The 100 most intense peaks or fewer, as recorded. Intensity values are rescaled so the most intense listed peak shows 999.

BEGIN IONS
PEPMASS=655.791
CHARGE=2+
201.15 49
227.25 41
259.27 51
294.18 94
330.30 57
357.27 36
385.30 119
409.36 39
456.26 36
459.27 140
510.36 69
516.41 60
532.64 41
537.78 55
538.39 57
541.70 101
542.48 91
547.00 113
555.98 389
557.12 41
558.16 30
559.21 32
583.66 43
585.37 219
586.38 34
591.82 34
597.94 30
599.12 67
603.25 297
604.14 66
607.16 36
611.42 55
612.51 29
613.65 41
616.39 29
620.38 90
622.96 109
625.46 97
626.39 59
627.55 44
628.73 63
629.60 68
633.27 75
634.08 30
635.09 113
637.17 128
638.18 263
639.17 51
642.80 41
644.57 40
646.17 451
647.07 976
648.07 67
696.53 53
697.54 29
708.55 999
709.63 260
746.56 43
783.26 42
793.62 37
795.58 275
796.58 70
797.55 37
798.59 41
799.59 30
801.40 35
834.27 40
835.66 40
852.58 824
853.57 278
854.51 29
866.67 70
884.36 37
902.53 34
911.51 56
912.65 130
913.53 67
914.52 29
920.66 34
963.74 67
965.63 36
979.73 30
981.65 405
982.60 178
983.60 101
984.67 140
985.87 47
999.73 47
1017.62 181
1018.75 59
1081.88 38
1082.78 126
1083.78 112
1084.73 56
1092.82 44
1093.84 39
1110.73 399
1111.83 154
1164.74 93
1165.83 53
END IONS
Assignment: AEEEGSPTTDFK 99%
Elemental formula: C55H83N13O24 | Calculated mass: 1309.5674 Da | Intensity explained: 59% | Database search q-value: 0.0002 | Measured neutral mass: 1309.567 Da | Order not shown by the fragments: P7-T8
Fragment ions:
m/z 330.30: b3
m/z 409.36: y3
m/z 459.27: b4
m/z 510.36: y4
m/z 516.41: b5
m/z 547.00: y10-H2O²⁺
m/z 555.98: y10²⁺
m/z 585.37: b6-H2O
m/z 586.38: b6-H2O isotope
m/z 603.25: b6
m/z 604.14: b6 isotope
m/z 620.38: y11²⁺
m/z 647.07: parent-H2O²⁺
m/z 708.55: y6
m/z 709.63: y6 isotope
m/z 795.58: y7
m/z 796.58: y7 isotope
m/z 801.40: b8
m/z 852.58: y8
m/z 853.57: y8 isotope
m/z 902.53: b9
m/z 981.65: y9
m/z 982.60: y9 isotope
m/z 1017.62: b10
m/z 1018.75: b10 isotope
m/z 1110.73: y10
m/z 1111.83: y10 isotope
m/z 1164.74: b11
m/z 1165.83: b11 isotope

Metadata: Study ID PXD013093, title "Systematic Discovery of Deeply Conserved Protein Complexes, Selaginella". The sample was obtained from Selaginella moellendorffii. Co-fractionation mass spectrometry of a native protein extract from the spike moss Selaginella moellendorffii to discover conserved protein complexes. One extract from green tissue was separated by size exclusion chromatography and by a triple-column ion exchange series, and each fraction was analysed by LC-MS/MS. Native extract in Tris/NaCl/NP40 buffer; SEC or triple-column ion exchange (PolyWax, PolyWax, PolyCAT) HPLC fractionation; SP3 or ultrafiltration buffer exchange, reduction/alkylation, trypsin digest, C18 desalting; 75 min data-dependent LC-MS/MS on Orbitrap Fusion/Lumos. Experimental condition: run type: fraction series; material: green tissue; extract: native protein extract, size exclusion chromatography; fraction: SEC fraction 23. Proteins were cut into peptides with trypsin. Tandem mass spectra were obtained on Orbitrap Fusion Lumos. The fragment scans are low resolution (about ±0.5 m/z).